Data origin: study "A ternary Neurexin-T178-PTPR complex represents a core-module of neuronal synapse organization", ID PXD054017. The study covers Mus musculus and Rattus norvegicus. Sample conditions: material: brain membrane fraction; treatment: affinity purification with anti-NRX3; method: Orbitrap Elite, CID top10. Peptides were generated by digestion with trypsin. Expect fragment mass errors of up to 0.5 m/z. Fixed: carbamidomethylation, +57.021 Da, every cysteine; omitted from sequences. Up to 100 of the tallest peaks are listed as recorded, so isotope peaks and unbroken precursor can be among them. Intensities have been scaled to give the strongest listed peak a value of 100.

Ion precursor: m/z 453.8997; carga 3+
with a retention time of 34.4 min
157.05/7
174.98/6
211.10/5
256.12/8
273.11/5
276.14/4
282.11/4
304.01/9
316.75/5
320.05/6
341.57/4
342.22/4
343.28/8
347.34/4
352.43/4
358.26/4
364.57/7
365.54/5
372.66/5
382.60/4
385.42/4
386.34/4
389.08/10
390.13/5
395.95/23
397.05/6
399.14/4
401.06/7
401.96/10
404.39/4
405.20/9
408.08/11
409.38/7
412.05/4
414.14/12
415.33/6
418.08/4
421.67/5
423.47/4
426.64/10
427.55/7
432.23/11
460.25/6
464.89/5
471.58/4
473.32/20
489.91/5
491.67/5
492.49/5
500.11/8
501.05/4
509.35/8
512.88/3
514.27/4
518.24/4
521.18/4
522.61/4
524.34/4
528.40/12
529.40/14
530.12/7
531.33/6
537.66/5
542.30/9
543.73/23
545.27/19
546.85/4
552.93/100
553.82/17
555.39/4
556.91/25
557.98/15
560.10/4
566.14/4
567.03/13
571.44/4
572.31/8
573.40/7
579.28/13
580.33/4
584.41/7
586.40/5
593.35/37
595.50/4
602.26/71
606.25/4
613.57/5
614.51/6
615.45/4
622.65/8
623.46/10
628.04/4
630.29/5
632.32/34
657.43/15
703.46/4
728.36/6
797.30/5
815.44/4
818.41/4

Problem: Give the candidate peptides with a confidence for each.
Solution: GVVSAQDASLQER - high, 99%

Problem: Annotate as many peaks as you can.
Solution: y10 2+ at 552.93 | y11 2+ at 602.26 | b12 2+ at 593.35 | y5 at 632.32 | y4 at 545.27 | b7 at 657.43 | b5 or y3-H2O at 414.14 | y3 at 432.23 | b9 2+ at 408.08 | y2 at 304.01 | b6 at 542.30 | b3 at 256.12 | b4 or y6-H2O 2+ at 343.28 | b8 at 728.36 | b9 at 815.44 | y7 at 818.41

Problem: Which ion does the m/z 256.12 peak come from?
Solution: m/z 256.12 is assigned as b3, that is, the first 3 residues (GVV), charge 1+.